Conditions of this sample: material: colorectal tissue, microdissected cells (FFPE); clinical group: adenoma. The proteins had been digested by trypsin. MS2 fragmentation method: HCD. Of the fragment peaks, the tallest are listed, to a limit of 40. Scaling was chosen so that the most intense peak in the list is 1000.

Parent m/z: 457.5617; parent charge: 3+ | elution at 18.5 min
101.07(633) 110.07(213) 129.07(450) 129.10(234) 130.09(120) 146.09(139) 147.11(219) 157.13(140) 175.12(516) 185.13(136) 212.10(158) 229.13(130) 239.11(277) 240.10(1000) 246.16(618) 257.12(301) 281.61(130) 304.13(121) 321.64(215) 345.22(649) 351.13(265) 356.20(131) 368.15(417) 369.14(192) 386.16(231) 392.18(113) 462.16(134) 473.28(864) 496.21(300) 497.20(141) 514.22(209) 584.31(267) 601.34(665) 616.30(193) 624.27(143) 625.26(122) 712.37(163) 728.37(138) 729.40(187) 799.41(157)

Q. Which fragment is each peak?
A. 175.12 [y1], 246.16 [y2], 345.22 [y3], 473.28 [y4], 601.34 [y5], 729.40 [y6], 257.12 [b2], 386.16 [b3], 514.22 [b4], 584.31 [y5-17], 712.37 [y6-17], 239.11 [b2-18], 240.10 [b2-17], 368.15 [b3-18], 369.14 [b3-17], 496.21 [b4-18], 497.20 [b4-17], 624.27 [b5-18], 625.26 [b5-17], 101.07 [a1], 229.13 [a2]

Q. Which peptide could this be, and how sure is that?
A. QQEQQQQQVAR
Confidence: 99%